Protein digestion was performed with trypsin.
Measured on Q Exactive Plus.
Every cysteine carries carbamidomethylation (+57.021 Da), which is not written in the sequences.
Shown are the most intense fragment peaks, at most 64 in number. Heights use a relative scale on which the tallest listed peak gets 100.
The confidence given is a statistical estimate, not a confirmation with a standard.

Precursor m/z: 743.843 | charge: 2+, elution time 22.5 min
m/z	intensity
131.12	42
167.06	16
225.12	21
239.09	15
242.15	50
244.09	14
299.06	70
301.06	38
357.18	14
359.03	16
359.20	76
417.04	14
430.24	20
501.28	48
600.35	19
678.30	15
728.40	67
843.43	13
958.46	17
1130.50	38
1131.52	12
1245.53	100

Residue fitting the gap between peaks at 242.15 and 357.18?
A gap of 115.03 fits aspartate (D), residue mass 115.03.

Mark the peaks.
b2-NH3 at 225.12, b2 at 242.15, internal QD at 244.09, b3 at 357.18, y3 at 359.20, y4 at 430.24, y5 at 501.28, y6 at 600.35, y14-H2O(2+) at 678.30, y8 at 728.40, y9 at 843.43, y10 at 958.46, y12 at 1130.50, y13 at 1245.53

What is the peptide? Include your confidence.
IQDGDDDGAVAAPSR
Assignment confidence: 0.99
Other possibilities: -

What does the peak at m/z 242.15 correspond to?
The peak at m/z 242.15 is assigned to b2, which represents the first 2 residues (IQ), charge 1+.

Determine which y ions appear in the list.
y3, y4, y5, y6, y8, y9, y10, y12 and y13.